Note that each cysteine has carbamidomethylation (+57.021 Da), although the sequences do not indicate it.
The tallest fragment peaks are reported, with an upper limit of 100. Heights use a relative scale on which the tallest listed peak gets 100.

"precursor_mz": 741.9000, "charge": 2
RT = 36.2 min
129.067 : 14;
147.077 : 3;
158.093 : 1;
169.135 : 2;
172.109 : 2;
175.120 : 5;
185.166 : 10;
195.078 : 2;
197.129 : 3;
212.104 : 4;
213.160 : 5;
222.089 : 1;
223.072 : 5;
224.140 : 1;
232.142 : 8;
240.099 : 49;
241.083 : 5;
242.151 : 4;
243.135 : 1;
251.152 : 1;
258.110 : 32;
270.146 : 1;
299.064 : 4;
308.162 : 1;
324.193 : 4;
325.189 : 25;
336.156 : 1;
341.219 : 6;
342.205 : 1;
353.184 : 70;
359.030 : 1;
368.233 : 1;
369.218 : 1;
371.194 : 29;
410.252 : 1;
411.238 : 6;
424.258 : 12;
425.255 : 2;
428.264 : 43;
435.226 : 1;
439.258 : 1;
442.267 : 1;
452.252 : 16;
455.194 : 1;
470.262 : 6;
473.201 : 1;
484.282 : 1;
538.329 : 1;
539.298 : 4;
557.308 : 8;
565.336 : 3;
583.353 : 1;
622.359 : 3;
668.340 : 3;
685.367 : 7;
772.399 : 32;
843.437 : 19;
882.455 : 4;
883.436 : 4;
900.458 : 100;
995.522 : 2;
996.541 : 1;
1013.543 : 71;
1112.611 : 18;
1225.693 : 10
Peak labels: 175.120 (y1 +R) | 232.142 (y2 +G) | 428.264 (y4 +PV) | 557.308 (y5 +E) | 685.367 (y6 +Q) | 772.399 (y7 +S) | 843.437 (y8 +A) | 900.458 (y9 +G) | 1013.543 (y10 +L) | 1112.611 (y11 +V) | 1225.693 (y12 +L) | 258.110 (b2 +EQ) | 371.194 (b3 +L) | 470.262 (b4 +V) | 583.353 (b5 +L) | 158.093 (y1-NH3) | 410.252 (y4-H2O) | 411.238 (y4-NH3) | 539.298 (y5-H2O) | 668.340 (y6-NH3) | 882.455 (y9-H2O) | 883.436 (y9-NH3) | 240.099 (b2-H2O) | 241.083 (b2-NH3) | 353.184 (b3-H2O) | 452.252 (b4-H2O) | 565.336 (b5-H2O) | 622.359 (b6-H2O) | 442.267 (a4) | 129.067 (internal-GA) | 169.135 (internal-PV-CO) | 185.166 (internal-LV-CO) | 197.129 (internal-PV) | 213.160 (internal-LV) | 242.151 (internal-QL) | 341.219 (internal-QLV)
Top hit: EQLVLGASQEPVGR 99%
Modified residues: none; Chemical formula: C63H107N19O22; Calculated mass: 1481.7838 Da; Intensity explained: 88%; Cleavages seen: 11 of 13; Protein's organism: Homo sapiens; Neutral mass: 1481.785 Da

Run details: The sample was obtained from Homo sapiens. Fragmentation used: HCD.